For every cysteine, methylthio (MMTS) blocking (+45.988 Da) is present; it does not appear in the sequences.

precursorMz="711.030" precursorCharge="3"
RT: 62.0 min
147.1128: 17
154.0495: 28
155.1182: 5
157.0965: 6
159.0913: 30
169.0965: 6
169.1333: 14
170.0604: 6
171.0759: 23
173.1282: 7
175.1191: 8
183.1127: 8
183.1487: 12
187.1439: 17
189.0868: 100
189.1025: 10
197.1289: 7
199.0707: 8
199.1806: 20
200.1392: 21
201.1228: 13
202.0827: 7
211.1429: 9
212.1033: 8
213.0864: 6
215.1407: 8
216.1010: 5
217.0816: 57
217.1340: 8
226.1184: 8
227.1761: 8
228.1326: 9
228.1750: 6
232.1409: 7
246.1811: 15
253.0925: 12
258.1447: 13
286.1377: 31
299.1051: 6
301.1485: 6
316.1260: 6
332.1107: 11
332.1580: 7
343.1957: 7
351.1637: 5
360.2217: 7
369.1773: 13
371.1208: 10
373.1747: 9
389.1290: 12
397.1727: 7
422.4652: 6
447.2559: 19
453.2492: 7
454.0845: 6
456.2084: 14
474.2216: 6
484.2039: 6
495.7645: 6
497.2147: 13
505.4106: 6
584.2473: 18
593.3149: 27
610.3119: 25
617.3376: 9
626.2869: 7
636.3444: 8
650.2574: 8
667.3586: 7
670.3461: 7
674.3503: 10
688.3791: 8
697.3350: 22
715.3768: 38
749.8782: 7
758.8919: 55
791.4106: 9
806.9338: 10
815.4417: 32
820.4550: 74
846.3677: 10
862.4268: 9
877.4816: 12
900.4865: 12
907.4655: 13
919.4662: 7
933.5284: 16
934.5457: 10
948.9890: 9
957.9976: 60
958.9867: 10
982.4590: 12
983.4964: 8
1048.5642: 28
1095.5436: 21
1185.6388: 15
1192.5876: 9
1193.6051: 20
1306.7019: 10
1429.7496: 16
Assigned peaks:
| m/z | ion |
|---|---|
| 147.11 | y1 +K |
| 246.18 | y2 +V |
| 360.22 | y3 +N |
| 447.26 | y4 +S |
| 610.31 | y5 +Y |
| 820.46 | y7 +PL |
| 933.53 | y8 +I |
| 1048.56 | y9 +D |
| 593.31 | y10^2 +H |
| 1429.75 | y12 +PF |
| 715.38 | y12^2 |
| 758.89 | y13^2 +S |
| 815.44 | y14^2 +I |
| 900.49 | y16^2 +GL |
| 958.00 | y17^2 +N(deam) |
| 217.08 | b2 +SE |
| 332.11 | b3 +N(deam) |
| 389.13 | b4 +G |
| 343.20 | y3-17 |
| 749.88 | y13-18^2 |
| 948.99 | y17-18^2 |
| 199.07 | b2-18 |
| 371.12 | b4-18 |
| 484.20 | b5-18 |
| 189.09 | a2 |
| 173.13 | internal-IS-28 |
| 183.11 | internal-IS-18 |
| 183.15 | internal-IP-28 |
| 199.18 | internal-LI-28 |
| 201.12 | internal-IS |
| 202.08 | internal-SN |
| 211.14 | internal-IP |
| 227.18 | internal-LI |
| 253.09 | internal-HD |
| 286.14 | internal-N(deam)GL |
| 301.15 | internal-SNV |
| 332.16 | internal-SPF |
| 497.21 | internal-PFHD |
| 674.35 | internal-PLYSNV |
Proposed sequence: SEN(deam)GLISPFHDIPLYSNVK
Confidence: confident
Elemental formula: C97H147N23O31 | Matched intensity: 57% | Cleavages seen: 15 of 18 | Taxon: Diaphorina citri | Observed mass: 2130.068 Da

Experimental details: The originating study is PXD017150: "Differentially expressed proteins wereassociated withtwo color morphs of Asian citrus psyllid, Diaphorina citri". The material is from Diaphorina citri. Whole psyllids cryoground, TCA/acetone precipitation, urea/TEAB resuspension, DTT reduction, MMTS alkylation, trypsin digestion, MCX SPE cleanup; LC-MS/MS on a Q Exactive. Peptides were produced with trypsin as the protease. Instrument | Q Exactive.